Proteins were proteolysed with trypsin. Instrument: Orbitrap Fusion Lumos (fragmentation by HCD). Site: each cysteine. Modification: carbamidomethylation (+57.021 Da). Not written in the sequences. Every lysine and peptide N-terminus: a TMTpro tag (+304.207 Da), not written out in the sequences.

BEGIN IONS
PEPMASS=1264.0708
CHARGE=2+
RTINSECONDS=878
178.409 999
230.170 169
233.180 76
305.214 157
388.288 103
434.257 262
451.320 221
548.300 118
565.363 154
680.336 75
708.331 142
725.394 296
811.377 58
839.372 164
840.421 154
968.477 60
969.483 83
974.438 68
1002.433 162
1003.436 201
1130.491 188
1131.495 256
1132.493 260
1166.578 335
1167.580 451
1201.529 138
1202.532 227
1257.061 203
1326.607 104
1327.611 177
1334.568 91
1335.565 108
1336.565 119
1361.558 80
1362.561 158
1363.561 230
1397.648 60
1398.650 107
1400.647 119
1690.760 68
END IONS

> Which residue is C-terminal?
Lysine, symbol K.

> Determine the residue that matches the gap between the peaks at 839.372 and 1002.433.
Gap 163.061: tyrosine (Y), residue mass 163.063.

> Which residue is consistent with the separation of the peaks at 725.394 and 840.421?
The gap equals 115.027 and corresponds to aspartate (D), which has a residue mass of 115.027.

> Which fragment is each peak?
1167.580 is y7 isotope; 1166.578 is y7; 725.394 is y3; 434.257 is b1; 1132.493 is b6 2nd isotope; 1131.495 is b6 isotope; 451.320 is y1; 1003.436 is b5 isotope; 1130.491 is b6; 839.372 is b4; 1002.433 is b5; 305.214 is intact tag; 565.363 is y2; 840.421 is y4; 708.331 is b3; 1201.529 is b7; 548.300 is b2; 1326.607 is y8; 1361.558 is b8; 680.336 is a3; 974.438 is a5; 1397.648 is y9; 968.477 is y5; 811.377 is a4

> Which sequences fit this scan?
#1 ENCMYQACPTQDCNK	very high

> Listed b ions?
b1, b2, b3, b4, b5, b6, b7 and b8.

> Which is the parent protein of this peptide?
Replication protein A 70 kDa DNA-binding subunit (RPA1, P27694), residues 474 to 488.